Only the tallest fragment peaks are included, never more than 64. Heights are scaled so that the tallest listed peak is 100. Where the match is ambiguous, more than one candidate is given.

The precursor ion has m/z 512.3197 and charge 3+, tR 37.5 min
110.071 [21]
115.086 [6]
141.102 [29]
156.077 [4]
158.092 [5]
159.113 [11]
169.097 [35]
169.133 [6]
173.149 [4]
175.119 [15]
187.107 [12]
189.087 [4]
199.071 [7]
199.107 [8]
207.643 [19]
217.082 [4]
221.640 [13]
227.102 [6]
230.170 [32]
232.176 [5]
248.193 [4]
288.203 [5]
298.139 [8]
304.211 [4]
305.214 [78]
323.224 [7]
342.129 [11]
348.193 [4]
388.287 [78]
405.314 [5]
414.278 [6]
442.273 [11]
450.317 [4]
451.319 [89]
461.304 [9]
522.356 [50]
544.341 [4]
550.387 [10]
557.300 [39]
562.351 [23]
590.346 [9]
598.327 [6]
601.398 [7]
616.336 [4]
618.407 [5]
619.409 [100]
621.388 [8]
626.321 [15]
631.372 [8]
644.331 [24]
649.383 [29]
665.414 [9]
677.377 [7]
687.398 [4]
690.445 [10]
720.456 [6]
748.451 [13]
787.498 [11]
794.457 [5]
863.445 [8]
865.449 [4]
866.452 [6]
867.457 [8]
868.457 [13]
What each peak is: y3 619.409 | y1 451.319 | cleaved tag 305.214 | y2 522.356 | b2-H2O 169.097 | int SEK[TMTpro] 649.383 | b4 748.451 | b2 187.107 | y5 787.498 | a2 159.113 | y4 690.445 | b3-H2O 298.139 | int SEK[TMTpro]-H2O 631.372 | y3-H2O 601.398 | a4 720.456
Proposed sequence: VSEK[TMTpro]PAPAK[TMTpro] [99%]
PTMs: a TMTpro tag on K4 and a TMTpro tag on K9
Molecular formula: C57[13C]14H121N13[15N]4O19
Mass error: -0.2 ppm
Backbone bonds with an ion: 6 of 8
Species: Mus musculus
Order taken from the database: V1-S2, E3-K4

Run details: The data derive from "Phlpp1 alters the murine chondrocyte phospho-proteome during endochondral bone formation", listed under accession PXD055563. The sample was prepared from Mus musculus. Experimental condition: material: chondrocytes; extract: total protein (unenriched); fraction: 03. Protein digestion was performed with trypsin. The experiment used Orbitrap Fusion Lumos as its mass spectrometer.